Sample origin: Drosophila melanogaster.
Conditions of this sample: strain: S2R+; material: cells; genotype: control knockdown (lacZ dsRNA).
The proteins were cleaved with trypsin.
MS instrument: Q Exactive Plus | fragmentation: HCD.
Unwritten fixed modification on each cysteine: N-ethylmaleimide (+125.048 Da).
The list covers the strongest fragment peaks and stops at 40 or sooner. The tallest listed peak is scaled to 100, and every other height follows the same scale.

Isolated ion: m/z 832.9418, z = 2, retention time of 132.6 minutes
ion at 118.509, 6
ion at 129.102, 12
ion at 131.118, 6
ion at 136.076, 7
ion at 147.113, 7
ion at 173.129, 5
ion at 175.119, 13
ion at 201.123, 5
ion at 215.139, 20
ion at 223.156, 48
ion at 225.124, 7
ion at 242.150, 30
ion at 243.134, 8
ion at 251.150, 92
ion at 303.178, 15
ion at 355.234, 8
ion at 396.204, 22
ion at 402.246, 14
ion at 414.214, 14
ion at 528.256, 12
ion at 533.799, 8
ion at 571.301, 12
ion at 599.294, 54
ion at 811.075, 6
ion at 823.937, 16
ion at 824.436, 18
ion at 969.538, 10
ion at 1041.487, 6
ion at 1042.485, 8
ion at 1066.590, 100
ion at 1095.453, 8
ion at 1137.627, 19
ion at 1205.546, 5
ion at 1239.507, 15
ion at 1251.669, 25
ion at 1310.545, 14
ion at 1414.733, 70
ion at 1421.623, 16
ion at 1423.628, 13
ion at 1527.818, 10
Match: HLYNAPPELLDQVR
How sure: 0.99
Close rivals: nothing close
Modifications: none
Formula: C75H117N21O22
Calculated monoisotopic mass: 1663.8682 Da
Share of listed intensity explained: 76%
Bond coverage: 8 of 13
Protein: Protein purity of essence (poe, Q9VLT5)
Protein positions: 872-885
Residues the ladder does not order: P7-D11, Q12-V13
Peak labels: 1066.590 y9 | 251.150 b2 | 1414.733 y12 | 599.294 b5 | 223.156 a2 | 1251.669 y11 | 396.204 b3-18 | 215.139 internal EL-28 | 1137.627 y10 | 824.436 precursor-17^2+ | 823.937 precursor-18^2+ | 414.214 b3 | 402.246 y3 | 175.119 y1 | 528.256 b4 | 571.301 a5 | 969.538 y8 | 1527.818 y13 | 533.799 y9^2+ | 243.134 internal EL | 225.124 internal EL-18 | 136.076 immonium Y